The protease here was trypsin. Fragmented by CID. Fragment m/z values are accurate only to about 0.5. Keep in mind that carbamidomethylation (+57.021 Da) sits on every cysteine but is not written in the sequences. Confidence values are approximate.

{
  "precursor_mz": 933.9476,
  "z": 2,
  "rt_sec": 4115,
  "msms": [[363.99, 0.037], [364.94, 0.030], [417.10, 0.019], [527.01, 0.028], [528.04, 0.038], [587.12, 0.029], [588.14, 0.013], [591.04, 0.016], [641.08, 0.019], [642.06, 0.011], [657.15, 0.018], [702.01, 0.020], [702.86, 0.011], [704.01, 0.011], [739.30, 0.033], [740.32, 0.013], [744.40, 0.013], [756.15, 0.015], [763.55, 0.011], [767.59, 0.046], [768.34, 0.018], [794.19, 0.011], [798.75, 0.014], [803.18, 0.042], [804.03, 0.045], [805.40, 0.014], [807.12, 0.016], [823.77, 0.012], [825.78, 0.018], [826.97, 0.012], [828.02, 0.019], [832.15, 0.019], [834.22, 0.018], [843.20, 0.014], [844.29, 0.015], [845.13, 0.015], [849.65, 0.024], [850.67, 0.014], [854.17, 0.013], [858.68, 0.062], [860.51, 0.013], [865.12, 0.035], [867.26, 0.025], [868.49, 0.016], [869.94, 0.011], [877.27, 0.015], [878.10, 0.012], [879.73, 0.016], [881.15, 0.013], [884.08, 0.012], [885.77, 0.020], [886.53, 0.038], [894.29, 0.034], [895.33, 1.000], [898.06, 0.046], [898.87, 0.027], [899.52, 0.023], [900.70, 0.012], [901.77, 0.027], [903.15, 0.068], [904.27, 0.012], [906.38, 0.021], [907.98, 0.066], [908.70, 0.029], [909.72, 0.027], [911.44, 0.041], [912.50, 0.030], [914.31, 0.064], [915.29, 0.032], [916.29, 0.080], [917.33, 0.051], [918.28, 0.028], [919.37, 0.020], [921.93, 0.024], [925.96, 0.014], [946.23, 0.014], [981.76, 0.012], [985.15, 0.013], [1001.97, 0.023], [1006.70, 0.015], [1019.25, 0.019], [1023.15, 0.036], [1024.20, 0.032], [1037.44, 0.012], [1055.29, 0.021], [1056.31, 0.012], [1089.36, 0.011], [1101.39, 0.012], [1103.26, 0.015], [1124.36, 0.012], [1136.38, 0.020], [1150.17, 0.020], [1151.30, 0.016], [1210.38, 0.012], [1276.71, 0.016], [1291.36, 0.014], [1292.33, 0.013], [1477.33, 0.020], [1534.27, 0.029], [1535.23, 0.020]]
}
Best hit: NFAGPEDLSAYDGLELR
P(correct): 90%
Other contenders: none
Molecular formula: C82H123N21O29
Mass error: +0.6 ppm
Matched intensity: 10%
Cleavages seen: 7 of 16
Precursor neutral mass: 1865.881 Da
Residues the ladder does not order: N1-F2, P5-L8, S9-A10, G13-R17
Fragment ions: 587.12 is y5, 588.14 is y5 iso1, 702.01 is y6, 702.86 is y6 iso1, 739.30 is y13^2, 767.59 is y14^2, 803.18 is y15^2, 865.12 is y7, 903.15 is a9, 1023.15 is y9